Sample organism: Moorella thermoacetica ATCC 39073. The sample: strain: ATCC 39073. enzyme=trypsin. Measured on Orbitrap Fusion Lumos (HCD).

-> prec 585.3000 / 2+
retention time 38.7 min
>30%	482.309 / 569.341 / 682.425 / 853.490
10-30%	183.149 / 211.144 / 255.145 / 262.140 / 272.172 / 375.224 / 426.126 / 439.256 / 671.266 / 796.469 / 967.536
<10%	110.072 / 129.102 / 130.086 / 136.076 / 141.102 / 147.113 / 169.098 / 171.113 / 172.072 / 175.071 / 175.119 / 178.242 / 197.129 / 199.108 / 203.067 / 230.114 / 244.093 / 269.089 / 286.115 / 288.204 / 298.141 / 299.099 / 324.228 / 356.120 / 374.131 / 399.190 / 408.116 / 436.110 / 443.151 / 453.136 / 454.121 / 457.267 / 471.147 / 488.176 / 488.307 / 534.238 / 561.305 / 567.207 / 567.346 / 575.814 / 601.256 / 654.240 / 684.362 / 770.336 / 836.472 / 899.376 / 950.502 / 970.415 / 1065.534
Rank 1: DSNGNLSPLPR
Confidence: 99%
Mods: none
Explained intensity: 64%
Cleavages seen: 8 of 10
Precursor neutral mass: 1168.585 Da
Order taken from the database: D1-S2, P8-L9
Fragment matches:
- 172.072: int(NG)
- 175.071: a2
- 175.119: y1
- 183.149: int(PL-CO)
- 203.067: b2
- 211.144: int(PL)
- 255.145: y2-NH3
- 272.172: y2
- 286.115: int(NGN)
- 299.099: b3-H2O
- 356.120: b4-H2O
- 374.131: b4
- 471.147: b5-NH3
- 482.309: y4
- 488.176: b5
- 569.341: y5
- 601.256: b6
- 671.266: b7-NH3
- 682.425: y6
- 796.469: y7
- 853.490: y8
- 950.502: y9-NH3
- 967.536: y9